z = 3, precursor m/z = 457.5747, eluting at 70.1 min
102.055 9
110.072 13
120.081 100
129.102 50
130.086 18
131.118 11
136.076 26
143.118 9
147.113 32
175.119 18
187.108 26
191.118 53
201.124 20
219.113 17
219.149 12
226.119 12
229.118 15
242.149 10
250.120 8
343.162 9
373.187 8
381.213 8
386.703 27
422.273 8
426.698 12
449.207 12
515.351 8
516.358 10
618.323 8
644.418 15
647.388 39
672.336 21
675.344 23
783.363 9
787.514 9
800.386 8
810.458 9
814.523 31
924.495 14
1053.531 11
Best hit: AFVENYPQFKK (0.99)
Monoisotopic mass: 1369.7030 Da | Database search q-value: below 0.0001 | Organism: Mus musculus | Measured neutral mass: 1369.702 Da | Residues the ladder does not order: A1-F2, P7-Q8, F9-K10
What each peak is: 102.055 = E immonium, 120.081 = F immonium, 129.102 = y1-H2O, 130.086 = y1-NH3, 136.076 = Y immonium, 147.113 = y1, 191.118 = a2, 201.124 = int VE-CO, 219.113 = b2, 226.119 = int PQ, 229.118 = int VE, 343.162 = int VEN, 373.187 = int PQF, 422.273 = y3, 647.388 = y5, 810.458 = y6, 924.495 = y7, 1053.531 = y8

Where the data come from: Sample from Mus musculus. Experimental condition: genotype: wild type; material: forebrain; extract: integral membrane fraction (carbonate-extracted); time: adult. Digested with trypsin.